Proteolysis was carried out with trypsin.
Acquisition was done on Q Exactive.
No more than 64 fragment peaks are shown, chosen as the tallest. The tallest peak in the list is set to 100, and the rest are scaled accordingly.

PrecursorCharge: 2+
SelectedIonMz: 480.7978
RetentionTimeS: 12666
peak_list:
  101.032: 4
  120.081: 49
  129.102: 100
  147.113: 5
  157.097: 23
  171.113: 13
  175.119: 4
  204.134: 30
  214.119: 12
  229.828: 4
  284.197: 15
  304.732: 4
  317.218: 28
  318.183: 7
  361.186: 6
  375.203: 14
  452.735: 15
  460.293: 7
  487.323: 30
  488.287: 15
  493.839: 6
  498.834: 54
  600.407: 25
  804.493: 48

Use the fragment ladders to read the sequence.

The precursor at m/z 480.7978, charge 2+, has a neutral mass of 959.581 Da.

y series read C-terminus first; origin at water plus a proton (19.018):
y1 147.113: +128.095 = K
y2 204.134: +57.021 = G
y3 317.218: +113.084 = L/I
y5 487.323: +170.105 = maybe A + V, or G + L/I; order not shown
y6 600.407: +113.084 = L/I
y8 804.493: +204.086 = maybe F + G; order not shown
The gap from the last y ion to the whole peptide (MH+) is 156.10, which corresponds to maybe R, or G + V; order not shown

b series (read from the N-terminus; start 1.007, a proton):
b? 157.097: +156.090 = maybe R, or G + V; order not shown
b? 214.119: +57.022 = G
b? 361.186: +147.067 = F

Reading, N- to C-terminus: {156.090}GFL{170.105}LGK (unresolved stretches are given as masses). L = Leu or Ile.

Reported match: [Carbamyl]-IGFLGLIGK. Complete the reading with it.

[Carbamyl]-I accounts for the 156.090 gap (calc. 156.090).
GL accounts for the 170.105 gap (calc. 170.106).
The peptide's calculated mass is 959.580 Da.

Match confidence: 85%
Assigned peaks:
m/z 120.08: F immonium
m/z 129.10: a1
m/z 147.11: y1
m/z 157.10: b1
m/z 171.11: internal-LG
m/z 204.13: y2
m/z 214.12: b2
m/z 284.20: internal-LGL
m/z 317.22: y3
m/z 318.18: internal-GFL
m/z 361.19: b3
m/z 375.20: internal-GFLG
m/z 487.32: y5
m/z 600.41: y6
m/z 804.49: y8